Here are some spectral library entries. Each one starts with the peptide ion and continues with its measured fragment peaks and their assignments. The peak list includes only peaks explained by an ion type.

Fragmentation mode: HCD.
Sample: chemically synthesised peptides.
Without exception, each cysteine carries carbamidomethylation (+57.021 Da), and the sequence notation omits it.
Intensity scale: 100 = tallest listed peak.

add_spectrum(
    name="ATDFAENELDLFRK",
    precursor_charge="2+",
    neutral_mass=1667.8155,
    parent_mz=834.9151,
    mz=[147.112, 288.119, 303.215, 407.190, 435.194, 506.226, 563.368, 617.829, 635.265, 678.394, 691.360, 748.875, 761.864, 791.480, 825.913, 878.359, 920.524, 1034.564, 1106.469, 1163.596, 1234.651],
    rel_int=[10, 9, 9, 6, 9, 11, 35, 8, 10, 9, 36, 25, 7, 12, 100, 10, 7, 17, 15, 17, 16],
    ann=["y1", "b3", "y2", "a4", "b4", "b5", "y4", "y10++", "b6", "y5", "y11++", "y12++", "b13++", "y6", "p-H2O++", "b8", "y7", "y8", "b10", "y9", "y10"]
)
P(correct): 0.99

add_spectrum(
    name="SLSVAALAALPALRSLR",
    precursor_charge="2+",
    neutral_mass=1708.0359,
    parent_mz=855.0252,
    mz=[173.128, 175.119, 201.123, 258.145, 270.145, 288.155, 329.182, 369.214, 375.236, 387.224, 440.246, 458.261, 511.288, 529.299, 624.375, 626.392, 642.381, 661.918, 695.409, 711.451, 713.419, 754.970, 795.484, 812.511, 846.029, 908.568, 925.600, 996.629, 1050.642, 1067.672, 1180.754, 1234.761, 1305.797, 1322.838, 1506.947, 1534.934],
    rel_int=[38, 100, 47, 17, 45, 64, 14, 50, 18, 13, 34, 19, 46, 22, 15, 12, 17, 20, 16, 24, 15, 38, 80, 72, 44, 30, 28, 46, 74, 54, 42, 25, 29, 27, 18, 24],
    ann=["a2", "y1", "b2", "int. SVA", "b3-H2O", "b3", "int. SVAA", "b4-H2O", "y3", "b4", "b5-H2O", "b5", "b6-H2O", "b6", "b7-H2O", "y12++", "b7", "y13++", "b8-H2O", "y14++", "b8", "y15++", "y7-NH3", "y7", "p-H2O++", "y8-NH3", "y8", "y9", "y10-NH3", "y10", "y11", "y12-NH3", "y13-NH3", "y13", "a16", "b16"]
)
P(correct): 0.99

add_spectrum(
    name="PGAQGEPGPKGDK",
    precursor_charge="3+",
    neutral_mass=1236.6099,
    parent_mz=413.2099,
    mz=[102.054, 127.086, 129.101, 155.081, 226.120, 349.695, 354.174, 405.216, 498.242, 544.302, 584.312, 601.328, 698.380, 884.452],
    rel_int=[12, 14, 31, 77, 25, 84, 38, 29, 27, 30, 26, 50, 100, 29],
    ann=["immonium E", "a2", "y1-H2O", "b2", "b3", "y7++", "b4", "y8-H2O++", "y10-NH3++", "y5", "y6-NH3", "y6", "y7", "y9"]
)
P(correct): 0.99